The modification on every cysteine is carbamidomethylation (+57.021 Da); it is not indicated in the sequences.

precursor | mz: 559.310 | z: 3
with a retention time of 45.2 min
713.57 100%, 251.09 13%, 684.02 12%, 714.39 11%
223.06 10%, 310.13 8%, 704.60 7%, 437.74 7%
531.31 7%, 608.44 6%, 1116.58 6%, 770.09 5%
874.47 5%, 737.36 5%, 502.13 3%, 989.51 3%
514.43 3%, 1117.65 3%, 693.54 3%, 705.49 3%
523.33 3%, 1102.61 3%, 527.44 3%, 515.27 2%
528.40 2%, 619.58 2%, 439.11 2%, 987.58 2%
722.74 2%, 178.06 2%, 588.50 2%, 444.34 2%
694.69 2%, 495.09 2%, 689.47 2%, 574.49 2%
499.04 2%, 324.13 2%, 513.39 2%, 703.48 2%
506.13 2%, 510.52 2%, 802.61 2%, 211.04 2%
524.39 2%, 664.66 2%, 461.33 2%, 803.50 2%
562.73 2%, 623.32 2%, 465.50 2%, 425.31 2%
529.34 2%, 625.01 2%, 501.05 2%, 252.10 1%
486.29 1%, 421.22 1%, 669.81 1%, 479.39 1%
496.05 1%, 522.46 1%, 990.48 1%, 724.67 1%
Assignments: [(310.13, "y2 +YK"), (439.11, "y3 +E"), (737.36, "y6 +NAI"), (874.47, "y7 +H"), (437.74, "y7^2+"), (989.51, "y8 +D"), (1102.61, "y9 +L"), (608.44, "y10^2+ +I"), (713.57, "y12^2+ +PI"), (770.09, "y13^2+ +I"), (251.09, "b2 +HI"), (527.44, "b9^2+"), (619.58, "b11^2+ +AI"), (684.02, "b12^2+ +E"), (223.06, "a2"), (990.48, "y8 M+1")]
Ranked matches:
* HIPIILDHNAIEYK 99%
Formula: C78H122N20O21 | Monoisotopic mass: 1674.9093 Da | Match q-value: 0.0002 | Source protein: Probable phospholipid-transporting ATPase DNF3 (DNF3, Q12674) | Organism: Saccharomyces cerevisiae | Measured neutral mass: 1674.908 Da | Order not shown by the fragments: P3-I4, A10-I11, Y13-K14

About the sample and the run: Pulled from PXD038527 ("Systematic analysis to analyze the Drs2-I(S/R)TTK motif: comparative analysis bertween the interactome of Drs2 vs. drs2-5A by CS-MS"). Taxon: Saccharomyces cerevisiae. Sample details: material: cells; treatment: DSSO crosslinking 2.5 mM; extract: GFP-Trap pull-down. The enzyme used for digestion was trypsin. Fragmentation: CID; instrument: LTQ Orbitrap Velos. Fragments were measured at unit resolution, so match them within 0.5 m/z.